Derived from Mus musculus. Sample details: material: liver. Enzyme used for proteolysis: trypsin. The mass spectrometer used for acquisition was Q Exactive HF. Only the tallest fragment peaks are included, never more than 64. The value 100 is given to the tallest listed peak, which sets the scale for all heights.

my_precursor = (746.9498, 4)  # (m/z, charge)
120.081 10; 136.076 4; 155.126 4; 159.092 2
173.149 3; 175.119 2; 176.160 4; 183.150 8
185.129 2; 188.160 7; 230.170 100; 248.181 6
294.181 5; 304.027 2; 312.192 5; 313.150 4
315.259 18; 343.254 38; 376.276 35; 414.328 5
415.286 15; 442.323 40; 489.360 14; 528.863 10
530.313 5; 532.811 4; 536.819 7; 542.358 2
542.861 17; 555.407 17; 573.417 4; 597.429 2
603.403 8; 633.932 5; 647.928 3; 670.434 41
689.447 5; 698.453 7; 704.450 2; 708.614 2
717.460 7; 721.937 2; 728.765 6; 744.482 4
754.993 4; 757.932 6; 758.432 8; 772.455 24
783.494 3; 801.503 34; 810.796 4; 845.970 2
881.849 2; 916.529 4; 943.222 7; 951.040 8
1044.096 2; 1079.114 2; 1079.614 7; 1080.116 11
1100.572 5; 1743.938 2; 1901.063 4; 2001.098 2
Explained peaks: 376.276 y1 | 489.360 y2 | 603.403 y3 | 704.450 y4 | 801.503 y5 | 916.529 y6 | 536.819 y7++ | 845.970 y12++ | 1901.063 y14 | 951.040 y14++ | 772.455 y16+++ | 810.796 y17+++ | 343.254 b1 | 442.323 b2 | 555.407 b3 | 670.434 b4 | 542.861 b6++ | 647.928 b8++ | 698.453 b9++ | 754.993 b10++ | 728.765 b15+++ | 783.494 y5-H2O | 689.447 b9-H2O++ | 315.259 a1 | 414.328 a2 | 294.181 int. PIT-H2O | 312.192 int. PIT | 313.150 int. PTN | 415.286 int. GK(+229.16) | 530.313 int. N(+0.98)GK(+229.16) | 120.081 imm(F) | 230.170 intact tag
Peptide matches:
1. (+229.16)-LVIN(+0.98)GK(+229.16)PITIFQERDPTNIK(+229.16) [99%]
Modified residues: a TMT 6/10/11-plex tag on the N-terminus, deamidation on N4, a TMT 6/10/11-plex tag on K6 and a TMT 6/10/11-plex tag on K20
Precursor neutral mass: 2983.770 Da
Stretches of unproven order: G5-K6, P7-I8, F11-E13